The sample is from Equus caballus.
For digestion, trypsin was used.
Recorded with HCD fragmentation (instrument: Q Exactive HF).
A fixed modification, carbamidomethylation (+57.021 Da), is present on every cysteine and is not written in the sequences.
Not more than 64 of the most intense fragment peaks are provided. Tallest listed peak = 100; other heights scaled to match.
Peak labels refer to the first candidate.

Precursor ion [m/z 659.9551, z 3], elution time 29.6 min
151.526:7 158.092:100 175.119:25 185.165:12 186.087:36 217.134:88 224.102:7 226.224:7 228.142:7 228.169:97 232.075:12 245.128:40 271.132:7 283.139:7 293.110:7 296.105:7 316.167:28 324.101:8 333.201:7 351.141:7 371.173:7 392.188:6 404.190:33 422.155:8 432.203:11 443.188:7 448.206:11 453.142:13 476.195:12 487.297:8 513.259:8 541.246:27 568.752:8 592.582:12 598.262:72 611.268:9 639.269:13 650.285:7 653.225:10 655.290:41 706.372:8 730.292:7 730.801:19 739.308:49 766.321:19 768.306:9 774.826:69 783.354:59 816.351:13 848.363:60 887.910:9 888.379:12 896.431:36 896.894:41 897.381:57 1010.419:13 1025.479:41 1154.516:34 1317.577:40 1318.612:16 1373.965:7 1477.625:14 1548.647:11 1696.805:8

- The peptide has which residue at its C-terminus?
  Arginine (R)

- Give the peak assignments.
  175.119 is y1 +R, 404.190 is y3 +ND, 541.246 is y4 +H, 271.132 is y4^2+, 655.290 is y5 +N, 783.354 is y6 +Q, 896.431 is y7 +I, 1025.479 is y8 +E, 1154.516 is y9 +E, 1317.577 is y10 +Y, 1477.625 is y11 +C, 739.308 is y11^2+, 1548.647 is y12 +A, 774.826 is y12^2+, 848.363 is y13^2+ +F, 896.894 is y14^2+ +P, 598.262 is y14^3+, 186.087 is b2 +NA, 283.139 is b3 +P, 766.321 is y6-NH3, 568.752 is y9-H2O^2+, 650.285 is y10-H2O^2+, 730.292 is y11-H2O^2+, 730.801 is y11-NH3^2+, 888.379 is y14-NH3^2+, 158.092 is a2, 217.134 is internal PF-CO, 232.075 is internal AC, 245.128 is internal PF, 293.110 is internal YE, 296.105 is internal CY-CO, 316.167 is internal APF, 324.101 is internal CY, 422.155 is internal YEE, 453.142 is internal CYE, 476.195 is internal PFAC, 768.306 is internal PFACYE

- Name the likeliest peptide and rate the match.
  1. NAPFACYEEIQNHNDR: 0.99